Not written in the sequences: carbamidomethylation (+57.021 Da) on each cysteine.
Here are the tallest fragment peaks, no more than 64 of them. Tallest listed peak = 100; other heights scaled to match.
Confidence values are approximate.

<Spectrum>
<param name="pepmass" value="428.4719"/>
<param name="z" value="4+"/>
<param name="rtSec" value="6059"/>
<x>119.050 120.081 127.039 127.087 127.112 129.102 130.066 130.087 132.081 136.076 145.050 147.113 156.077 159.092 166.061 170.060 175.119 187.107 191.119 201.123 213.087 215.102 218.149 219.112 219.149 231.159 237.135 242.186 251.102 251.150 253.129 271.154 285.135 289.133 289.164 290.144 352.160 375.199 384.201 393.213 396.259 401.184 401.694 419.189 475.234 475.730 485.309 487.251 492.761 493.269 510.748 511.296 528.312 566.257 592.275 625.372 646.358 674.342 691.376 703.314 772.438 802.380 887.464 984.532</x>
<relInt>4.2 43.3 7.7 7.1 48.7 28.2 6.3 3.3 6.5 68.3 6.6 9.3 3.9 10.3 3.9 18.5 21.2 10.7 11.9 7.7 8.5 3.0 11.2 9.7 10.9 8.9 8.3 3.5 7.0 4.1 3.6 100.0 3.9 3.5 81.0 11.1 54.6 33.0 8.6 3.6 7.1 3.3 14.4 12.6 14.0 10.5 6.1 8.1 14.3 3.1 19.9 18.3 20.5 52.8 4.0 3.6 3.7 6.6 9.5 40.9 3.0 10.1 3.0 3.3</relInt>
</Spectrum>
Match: [Carbamyl]-KLKDYAFVHFEDR
Posterior probability: 95%
PTMs: carbamylation on the N-terminus
Calculated monoisotopic mass: 1709.8526 Da
Precursor error: +3.5 ppm
Explained intensity: 46%
Bonds covered: 9 of 12
Source protein: Heterogeneous nuclear ribonucleoprotein R (HNRNPR, O43390)
Measured neutral mass: 1709.858 Da
Explained peaks:
175.12	y1
290.14	y2
419.19	y3
566.26	y4
703.31	y5
352.16	y5 2+
802.38	y6
401.69	y6 2+
475.23	y7 2+
510.75	y8 2+
592.28	y9 2+
528.31	b4
691.38	b5
396.26	b3-NH3
674.34	b5-NH3
191.12	internal-AF-CO
219.11	internal-AF
237.14	internal-VH
242.19	internal-LK
285.14	internal-HF
384.20	internal-FVH
120.08	immonium F
136.08	immonium Y

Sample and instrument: The sample comes from Homo sapiens. Digestion was done with trypsin. The technique used to fragment the peptides was HCD.